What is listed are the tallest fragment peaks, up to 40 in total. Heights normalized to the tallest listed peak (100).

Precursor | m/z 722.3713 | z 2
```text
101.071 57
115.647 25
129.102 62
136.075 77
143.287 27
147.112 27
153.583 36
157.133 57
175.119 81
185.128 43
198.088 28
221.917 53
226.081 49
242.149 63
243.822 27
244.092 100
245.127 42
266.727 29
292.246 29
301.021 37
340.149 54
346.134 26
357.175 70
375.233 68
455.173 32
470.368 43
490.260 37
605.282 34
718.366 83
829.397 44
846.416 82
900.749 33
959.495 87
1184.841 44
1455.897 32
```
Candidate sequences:
- QDLQIQLDDLSR | 99%
Modifications: none
Molecular formula: C60H102N18O23
Error: -5.9 ppm
Matched intensity: 50%
Backbone bonds with an ion: 8 of 11
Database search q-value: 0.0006
Protein match: Putative Murein lipoprotein (Modular protein) (NITMOv2_2049, A0A0K2GBY7)
Taxon: Nitrospira moscoviensis
Measured neutral mass: 1442.728 Da
Residues the ladder does not order: Q1-D2, Q4-I5, L10-S11
Explained peaks:
b2	244.092
y6	718.366
y7	846.416
y1	175.119
b3	357.175
y3	375.233
internal LQ	242.149
a1	101.071
b3-17	340.149
b2-18	226.081
y7-17	829.397
y2-17	245.127
y4	490.260
y5	605.282

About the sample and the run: Sample from Nitrospira moscoviensis. Sample conditions: run type: fraction series; strain: M-1; genome: NZ_CP011801.1; material: cells; medium: NOB mineral salts medium with nitrite; setting: membrane bioreactor, steady state; extract: soluble protein fraction, high pH reversed-phase fractionated; fraction: high pH fraction 3. Digested with trypsin. MS used: Q Exactive.